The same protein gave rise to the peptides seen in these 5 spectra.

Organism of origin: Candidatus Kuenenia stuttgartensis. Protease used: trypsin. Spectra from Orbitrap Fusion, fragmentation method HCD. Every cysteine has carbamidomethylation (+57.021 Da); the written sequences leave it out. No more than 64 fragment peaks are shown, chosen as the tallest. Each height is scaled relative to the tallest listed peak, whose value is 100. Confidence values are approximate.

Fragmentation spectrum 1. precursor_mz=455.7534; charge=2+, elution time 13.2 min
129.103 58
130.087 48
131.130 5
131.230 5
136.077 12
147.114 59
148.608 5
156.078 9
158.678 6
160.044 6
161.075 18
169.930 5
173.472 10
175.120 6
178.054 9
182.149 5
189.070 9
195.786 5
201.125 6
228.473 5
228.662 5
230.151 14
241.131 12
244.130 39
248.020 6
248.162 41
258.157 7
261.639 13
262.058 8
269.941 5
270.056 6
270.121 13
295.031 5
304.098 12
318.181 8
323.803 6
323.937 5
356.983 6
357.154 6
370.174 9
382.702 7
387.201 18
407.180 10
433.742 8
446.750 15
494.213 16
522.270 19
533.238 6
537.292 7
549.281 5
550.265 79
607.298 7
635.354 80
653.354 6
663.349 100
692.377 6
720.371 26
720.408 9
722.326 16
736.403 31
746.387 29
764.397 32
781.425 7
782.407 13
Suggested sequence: TREYLTK
ID confidence: 0.95
Close rivals: none
Peak labels: y1-H2O 129.103; y1-NH3 130.087; imm(Y) 136.077; y1 147.114; y2-H2O 230.151; b2-NH3 241.131; y2 248.162; b2 258.157; b3-NH3 370.174; b6++ 382.702; b3 387.201; parent-H2O++ 446.750; a4 522.270; b4-NH3 533.238; b4 550.265; a5 635.354; y5 653.354; b5 663.349; a6 736.403; b6-H2O 746.387; b6 764.397

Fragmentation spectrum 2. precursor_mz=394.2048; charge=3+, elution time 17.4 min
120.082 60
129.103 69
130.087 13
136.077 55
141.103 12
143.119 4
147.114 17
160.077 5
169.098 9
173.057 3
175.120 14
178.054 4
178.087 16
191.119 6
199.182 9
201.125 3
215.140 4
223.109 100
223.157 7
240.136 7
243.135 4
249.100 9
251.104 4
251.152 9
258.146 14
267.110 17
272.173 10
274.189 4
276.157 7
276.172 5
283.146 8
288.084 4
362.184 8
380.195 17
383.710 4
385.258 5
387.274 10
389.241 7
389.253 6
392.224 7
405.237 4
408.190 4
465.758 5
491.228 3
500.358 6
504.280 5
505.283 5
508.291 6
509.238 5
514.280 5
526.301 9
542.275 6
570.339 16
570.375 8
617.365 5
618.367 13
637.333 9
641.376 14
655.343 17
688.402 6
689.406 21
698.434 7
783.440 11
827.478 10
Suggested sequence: SYFKEHIEK
ID confidence: 0.99
Close rivals: none
Peak labels: imm(F) 120.082; y1-H2O 129.103; y1-NH3 130.087; imm(Y) 136.077; y1 147.114; int(IE-CO) 215.140; a2 223.109; int(HI-CO) 223.157; int(IE) 243.135; int(EH-H2O) 249.100; b2 251.104; int(HI) 251.152; y2-H2O 258.146; int(EH) 267.110; y2 276.157; int(FK) 276.172; int(EHI-H2O) 362.184; int(EHI) 380.195; y6-NH3++ 383.710; y3 389.241; y6++ 392.224; y7++ 465.758; y4-H2O 508.291; b4-NH3 509.238; y4 526.301; int(FKEH) 542.275; y5-H2O 637.333; y5 655.343; y6 783.440

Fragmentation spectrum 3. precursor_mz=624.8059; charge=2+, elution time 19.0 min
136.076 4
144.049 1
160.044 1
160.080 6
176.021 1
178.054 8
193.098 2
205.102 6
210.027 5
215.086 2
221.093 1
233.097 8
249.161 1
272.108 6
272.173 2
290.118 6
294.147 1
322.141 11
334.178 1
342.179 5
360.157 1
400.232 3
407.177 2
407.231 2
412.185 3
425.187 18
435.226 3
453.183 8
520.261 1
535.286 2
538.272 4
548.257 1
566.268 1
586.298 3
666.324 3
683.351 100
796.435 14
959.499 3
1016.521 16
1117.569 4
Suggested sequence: MTGYIPGEQPR
ID confidence: 0.99
Close rivals: none
Peak labels: imm(Y) 136.076; int(GY-CO) 193.098; a2 205.102; b2-H2O 215.086; int(GY) 221.093; b2 233.097; b3-H2O 272.108; y2 272.173; b3 290.118; int(TGY) 322.141; int(GYI) 334.178; y6++ 342.179; y3 400.232; int(PGEQ) 412.185; a4 425.187; int(TGYI) 435.226; b4 453.183; a5 538.272; b5-H2O 548.257; b5 566.268; y5 586.298; y6-NH3 666.324; y6 683.351; y7 796.435; y8 959.499; y9 1016.521; y10 1117.569

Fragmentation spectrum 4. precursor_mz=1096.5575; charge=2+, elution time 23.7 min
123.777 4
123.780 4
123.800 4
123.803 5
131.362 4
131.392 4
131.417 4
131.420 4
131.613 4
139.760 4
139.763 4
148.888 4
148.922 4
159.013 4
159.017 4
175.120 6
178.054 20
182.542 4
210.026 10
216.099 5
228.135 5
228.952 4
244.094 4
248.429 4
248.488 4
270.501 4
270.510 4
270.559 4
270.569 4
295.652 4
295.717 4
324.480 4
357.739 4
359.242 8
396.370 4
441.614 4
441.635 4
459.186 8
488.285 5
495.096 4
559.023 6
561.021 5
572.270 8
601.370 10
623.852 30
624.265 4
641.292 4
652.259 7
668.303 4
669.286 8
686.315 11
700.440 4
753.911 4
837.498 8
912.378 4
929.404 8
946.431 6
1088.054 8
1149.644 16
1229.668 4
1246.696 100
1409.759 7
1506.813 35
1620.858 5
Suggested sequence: LNTNENPYPPSQHVLEAIR
ID confidence: 0.99
Close rivals: none
Peak labels: y1 175.120; int(NT) 216.099; b2 228.135; int(NE) 244.094; y3 359.242; int(NTNE) 459.186; y4 488.285; b5 572.270; y5 601.370; y11++ 623.852; b6-H2O 668.303; b6-NH3 669.286; b6 686.315; y6 700.440; y13++ 753.911; y7 837.498; b8-NH3 929.404; b8 946.431; parent-NH3++ 1088.054; y10 1149.644; y11-NH3 1229.668; y11 1246.696; y12 1409.759; y13 1506.813; y14 1620.858

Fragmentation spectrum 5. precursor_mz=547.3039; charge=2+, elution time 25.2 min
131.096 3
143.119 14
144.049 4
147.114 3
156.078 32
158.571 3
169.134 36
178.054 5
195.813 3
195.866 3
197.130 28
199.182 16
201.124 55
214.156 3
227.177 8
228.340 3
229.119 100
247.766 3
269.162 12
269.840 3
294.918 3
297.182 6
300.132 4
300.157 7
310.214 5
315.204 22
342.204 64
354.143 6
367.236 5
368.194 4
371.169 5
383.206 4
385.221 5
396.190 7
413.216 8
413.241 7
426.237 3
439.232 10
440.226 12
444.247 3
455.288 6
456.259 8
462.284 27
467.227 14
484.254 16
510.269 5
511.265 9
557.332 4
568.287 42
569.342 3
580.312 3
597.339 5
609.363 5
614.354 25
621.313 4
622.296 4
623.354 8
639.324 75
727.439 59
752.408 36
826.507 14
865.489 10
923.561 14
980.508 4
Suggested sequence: DLLIAGAGNIH
ID confidence: 0.99
Close rivals: none
Peak labels: y1 156.078; int(LL-CO) 199.182; a2 201.124; int(LL) 227.177; b2 229.119; y2 269.162; int(GAGN) 300.132; b3 342.204; y8-NH3++ 368.194; y3 383.206; y4 440.226; b4 455.288; y5 511.265; y6 568.287; y7-NH3 622.296; y7 639.324; y8 752.408; y9 865.489
Likely co-fragmented peptide: GIPVLGIEPAK, 2+, precursor 547.33. Ions: y1 147.114; y3 315.204; b4 367.236; y4 444.247; y5 557.332; y6 614.354; y7 727.439; y8 826.507; y9 923.561

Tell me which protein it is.
Histidinol-phosphate aminotransferase (hisC, A0A2C9CC12, Kuenenia stuttgartiensis).

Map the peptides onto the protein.
SYFKEHIEK (2-10), MTGYIPGEQPR (11-21), LNTNENPYPPSQHVLEAIR (28-46), TREYLTK (267-273), DLLIAGAGNIH (345-355).

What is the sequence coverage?
16%, that is 57 of 355 residues.